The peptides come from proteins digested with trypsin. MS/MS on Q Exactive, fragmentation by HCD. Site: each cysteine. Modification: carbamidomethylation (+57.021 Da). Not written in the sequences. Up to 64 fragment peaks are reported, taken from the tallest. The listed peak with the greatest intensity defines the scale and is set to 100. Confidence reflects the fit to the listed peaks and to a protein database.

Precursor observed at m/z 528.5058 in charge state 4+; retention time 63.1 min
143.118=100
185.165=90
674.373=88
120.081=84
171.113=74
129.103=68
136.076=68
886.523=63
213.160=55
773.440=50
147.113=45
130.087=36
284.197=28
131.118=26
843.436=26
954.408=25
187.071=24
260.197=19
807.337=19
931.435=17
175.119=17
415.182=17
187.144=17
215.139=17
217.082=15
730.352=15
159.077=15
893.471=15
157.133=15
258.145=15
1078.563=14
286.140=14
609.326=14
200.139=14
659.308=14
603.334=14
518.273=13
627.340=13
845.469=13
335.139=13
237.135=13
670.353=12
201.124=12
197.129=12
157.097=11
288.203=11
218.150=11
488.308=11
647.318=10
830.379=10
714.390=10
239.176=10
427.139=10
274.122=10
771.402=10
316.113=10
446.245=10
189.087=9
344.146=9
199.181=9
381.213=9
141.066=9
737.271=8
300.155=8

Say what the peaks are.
{"120.08": "imm(F)", "129.10": "y1-H2O", "130.09": "y1-NH3", "136.08": "imm(Y)", "147.11": "y1", "200.14": "y2-H2O", "201.12": "y2-NH3", "218.15": "y2", "274.12": "b2", "286.14": "internal PTS", "381.21": "y3", "415.18": "internal PTSE", "427.14": "internal CEH", "518.27": "y4", "647.32": "y5", "807.34": "y6", "954.41": "y7"}

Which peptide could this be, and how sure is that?
- LCVRPTSETLFCEHYAK [0.99]

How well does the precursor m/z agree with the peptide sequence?
Error -1.6 ppm vs. calculated m/z 528.5067.